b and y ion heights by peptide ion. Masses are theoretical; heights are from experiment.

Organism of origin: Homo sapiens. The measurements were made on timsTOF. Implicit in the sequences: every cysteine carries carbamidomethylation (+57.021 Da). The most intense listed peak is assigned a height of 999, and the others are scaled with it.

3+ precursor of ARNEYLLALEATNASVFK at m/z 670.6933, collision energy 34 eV
276.163 [735] y5++
294.181 [476] y2+
374.193 [811] b6++
393.250 [470] y3+
430.735 [746] b7++
466.253 [605] b8++
471.231 [500] b4+
480.282 [564] y4+
522.795 [776] b9++
540.290 [640] y10++
551.319 [482] y5+
587.317 [776] b10++
634.294 [688] b5+
665.362 [611] y6+
730.381 [441] b13++
747.378 [793] b6+
765.899 [247] b14++
766.409 [494] y7+
837.446 [787] y8+
860.462 [740] b7+
931.500 [999] b8+
932.484 [353] b17++
966.489 [793] y9+
1044.584 [270] b9+
1079.573 [664] y10+
1150.610 [188] y11+
1173.626 [353] b10+

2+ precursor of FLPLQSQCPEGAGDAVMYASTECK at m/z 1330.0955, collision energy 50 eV
537.234 [559] y4+
599.355 [999] b5+
686.387 [655] b6+
814.446 [248] b7+
858.366 [360] y7+
974.476 [839] b8+
989.407 [616] y8+
1088.475 [312] y9+
1200.572 [887] b10+
1328.630 [336] b12+
1331.561 [616] y12+
1685.715 [448] y16+

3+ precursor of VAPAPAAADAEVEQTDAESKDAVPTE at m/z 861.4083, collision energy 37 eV
249.108 [565] y2+
339.203 [356] b4+
346.161 [999] y3+
436.255 [228] b5+
445.229 [337] y4+
631.293 [252] y6+
649.367 [472] b8+
695.820 [290] y13++
759.388 [325] y7+
764.394 [333] b9+
846.420 [368] y8+
964.473 [252] b11+
975.463 [228] y9+
976.466 [290] b20++
1033.979 [260] b21++
1063.542 [178] b12+
1069.498 [472] b22++
1073.985 [426] y21++
1119.032 [275] b23++
1161.527 [174] y11+
1262.575 [422] y12+

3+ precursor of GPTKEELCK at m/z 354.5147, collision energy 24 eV
256.129 [824] b3+
307.143 [627] y2+
420.228 [561] y3+
454.231 [999] y7++
502.758 [605] y8++
549.270 [452] y4+
642.309 [489] b6+
678.313 [627] y5+
755.393 [547] b7+
806.408 [335] y6+
907.455 [423] y7+